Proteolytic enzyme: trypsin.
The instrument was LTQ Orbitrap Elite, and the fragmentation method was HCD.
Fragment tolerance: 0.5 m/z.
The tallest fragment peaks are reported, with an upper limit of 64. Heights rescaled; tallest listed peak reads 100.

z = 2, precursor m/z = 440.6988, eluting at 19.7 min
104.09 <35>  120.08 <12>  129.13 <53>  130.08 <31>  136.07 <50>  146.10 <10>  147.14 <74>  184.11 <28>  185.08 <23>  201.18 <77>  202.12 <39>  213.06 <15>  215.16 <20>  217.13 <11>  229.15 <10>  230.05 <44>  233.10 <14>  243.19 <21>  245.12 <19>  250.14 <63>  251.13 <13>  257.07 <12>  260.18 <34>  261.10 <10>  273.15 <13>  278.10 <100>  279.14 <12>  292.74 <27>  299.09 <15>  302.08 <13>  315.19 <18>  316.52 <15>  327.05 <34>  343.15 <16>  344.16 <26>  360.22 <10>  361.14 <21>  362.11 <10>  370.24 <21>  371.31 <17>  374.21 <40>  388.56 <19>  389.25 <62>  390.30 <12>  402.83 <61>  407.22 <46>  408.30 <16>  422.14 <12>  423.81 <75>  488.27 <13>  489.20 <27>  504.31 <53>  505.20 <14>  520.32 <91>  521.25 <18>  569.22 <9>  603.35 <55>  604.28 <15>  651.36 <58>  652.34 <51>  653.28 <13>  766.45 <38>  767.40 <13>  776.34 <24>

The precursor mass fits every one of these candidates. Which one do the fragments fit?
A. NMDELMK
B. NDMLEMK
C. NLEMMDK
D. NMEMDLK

Answer B: NDMLEMK.

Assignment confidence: 0.99
Matched peaks: 104.09: imm(M), 129.13: y1-H2O, 147.14: y1, 213.06: b2-NH3, 230.05: b2, 260.18: y2-H2O, 278.10: y2, 343.15: b3-H2O, 344.16: b3-NH3, 361.14: b3, 407.22: y3, 408.30: y3 iso1, 520.32: y4, 521.25: y4 iso1, 603.35: b5, 604.28: b5 iso1, 651.36: y5, 766.45: y6, 767.40: y6 iso1